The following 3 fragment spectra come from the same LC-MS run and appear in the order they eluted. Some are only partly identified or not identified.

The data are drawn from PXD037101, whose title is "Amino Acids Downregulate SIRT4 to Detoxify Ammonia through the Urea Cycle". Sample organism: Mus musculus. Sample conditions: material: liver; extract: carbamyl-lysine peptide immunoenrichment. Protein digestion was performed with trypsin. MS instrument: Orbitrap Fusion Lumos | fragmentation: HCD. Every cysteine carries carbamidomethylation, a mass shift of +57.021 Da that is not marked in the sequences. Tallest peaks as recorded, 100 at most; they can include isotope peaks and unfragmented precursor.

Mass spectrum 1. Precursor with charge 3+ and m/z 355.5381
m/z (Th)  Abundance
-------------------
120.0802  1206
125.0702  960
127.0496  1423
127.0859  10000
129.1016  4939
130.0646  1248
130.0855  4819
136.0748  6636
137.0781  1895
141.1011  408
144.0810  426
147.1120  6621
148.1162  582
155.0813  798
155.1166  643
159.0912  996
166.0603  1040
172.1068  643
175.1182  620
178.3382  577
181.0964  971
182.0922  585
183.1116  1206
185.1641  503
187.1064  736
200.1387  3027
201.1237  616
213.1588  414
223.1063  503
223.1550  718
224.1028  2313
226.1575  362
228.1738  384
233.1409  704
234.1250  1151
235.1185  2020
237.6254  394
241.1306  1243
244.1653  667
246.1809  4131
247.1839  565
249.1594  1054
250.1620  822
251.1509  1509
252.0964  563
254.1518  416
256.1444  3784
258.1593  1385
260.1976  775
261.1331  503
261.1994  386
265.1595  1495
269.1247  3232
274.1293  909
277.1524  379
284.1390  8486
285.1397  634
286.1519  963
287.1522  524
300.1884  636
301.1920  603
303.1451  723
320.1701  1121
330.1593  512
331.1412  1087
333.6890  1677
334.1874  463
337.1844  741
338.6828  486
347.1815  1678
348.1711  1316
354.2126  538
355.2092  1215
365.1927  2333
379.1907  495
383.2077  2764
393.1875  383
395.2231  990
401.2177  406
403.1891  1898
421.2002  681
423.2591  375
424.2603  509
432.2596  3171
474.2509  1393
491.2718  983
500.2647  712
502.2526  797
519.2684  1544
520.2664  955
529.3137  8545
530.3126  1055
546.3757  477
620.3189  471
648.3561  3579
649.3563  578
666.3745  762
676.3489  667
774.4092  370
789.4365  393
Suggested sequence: no confident match

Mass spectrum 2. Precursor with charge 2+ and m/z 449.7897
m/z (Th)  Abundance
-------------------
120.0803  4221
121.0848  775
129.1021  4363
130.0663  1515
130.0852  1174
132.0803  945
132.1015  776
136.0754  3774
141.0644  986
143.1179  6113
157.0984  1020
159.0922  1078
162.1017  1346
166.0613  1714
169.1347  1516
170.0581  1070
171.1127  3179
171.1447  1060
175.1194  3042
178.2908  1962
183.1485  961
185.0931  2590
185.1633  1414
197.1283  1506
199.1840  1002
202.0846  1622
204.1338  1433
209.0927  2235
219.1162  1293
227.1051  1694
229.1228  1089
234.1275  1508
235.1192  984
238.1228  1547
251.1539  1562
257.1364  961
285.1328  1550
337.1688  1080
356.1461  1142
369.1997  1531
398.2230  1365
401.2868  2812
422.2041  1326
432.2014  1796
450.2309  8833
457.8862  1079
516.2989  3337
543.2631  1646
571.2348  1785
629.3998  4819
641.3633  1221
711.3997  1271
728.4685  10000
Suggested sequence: AVVLDLLR [0.45] / anything else [0.55]
Peak annotations:
y6: 728.4685
a2: 143.1179
y5: 629.3998
b2: 171.1127
y1: 175.1194
y3: 401.2868

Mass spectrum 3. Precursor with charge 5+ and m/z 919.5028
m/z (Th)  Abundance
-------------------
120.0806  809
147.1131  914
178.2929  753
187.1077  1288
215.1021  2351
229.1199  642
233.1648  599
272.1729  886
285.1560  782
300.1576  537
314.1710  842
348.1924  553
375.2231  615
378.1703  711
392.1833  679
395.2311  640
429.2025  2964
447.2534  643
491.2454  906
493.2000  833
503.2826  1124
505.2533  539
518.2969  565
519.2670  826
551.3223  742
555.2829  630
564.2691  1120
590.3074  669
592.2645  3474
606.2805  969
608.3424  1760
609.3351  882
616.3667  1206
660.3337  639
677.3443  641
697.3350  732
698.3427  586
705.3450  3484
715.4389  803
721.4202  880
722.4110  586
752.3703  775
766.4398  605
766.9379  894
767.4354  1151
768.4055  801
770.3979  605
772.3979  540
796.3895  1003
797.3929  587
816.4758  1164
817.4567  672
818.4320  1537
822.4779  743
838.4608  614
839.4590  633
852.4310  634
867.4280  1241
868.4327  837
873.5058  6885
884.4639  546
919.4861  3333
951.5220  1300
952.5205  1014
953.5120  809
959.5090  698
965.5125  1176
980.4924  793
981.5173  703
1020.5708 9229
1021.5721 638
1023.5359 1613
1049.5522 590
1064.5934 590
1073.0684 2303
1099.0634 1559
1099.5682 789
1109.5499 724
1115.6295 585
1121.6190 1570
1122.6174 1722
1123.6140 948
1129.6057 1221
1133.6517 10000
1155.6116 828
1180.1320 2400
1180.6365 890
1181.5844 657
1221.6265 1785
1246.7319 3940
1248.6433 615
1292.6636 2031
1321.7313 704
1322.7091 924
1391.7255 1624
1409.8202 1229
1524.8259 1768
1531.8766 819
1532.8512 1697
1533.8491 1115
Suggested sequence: no confident match